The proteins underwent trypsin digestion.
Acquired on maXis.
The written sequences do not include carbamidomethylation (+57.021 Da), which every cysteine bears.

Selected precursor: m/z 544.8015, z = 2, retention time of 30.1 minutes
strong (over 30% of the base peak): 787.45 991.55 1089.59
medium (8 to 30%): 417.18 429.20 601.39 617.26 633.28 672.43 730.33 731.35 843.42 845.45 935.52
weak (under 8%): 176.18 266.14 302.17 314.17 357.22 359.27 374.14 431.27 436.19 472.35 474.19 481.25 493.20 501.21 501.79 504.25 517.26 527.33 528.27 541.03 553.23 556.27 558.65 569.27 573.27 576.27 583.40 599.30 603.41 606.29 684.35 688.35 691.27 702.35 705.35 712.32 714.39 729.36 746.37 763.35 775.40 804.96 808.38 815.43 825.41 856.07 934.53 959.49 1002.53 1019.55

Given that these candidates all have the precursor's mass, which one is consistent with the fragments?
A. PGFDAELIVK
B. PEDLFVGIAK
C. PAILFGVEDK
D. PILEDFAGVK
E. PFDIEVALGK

A fits best.

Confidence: 0.99
Annotation:
  314.17 int(AEL)
  359.27 y3
  417.18 b4
  429.20 int(DAEL)
  472.35 y4
  601.39 y5
  617.26 b6
  672.43 y6
  702.35 a7
  712.32 b7-18
  730.33 b7
  787.45 y7
  815.43 a8
  825.41 b8-18
  843.42 b8
  934.53 y8
  991.55 y9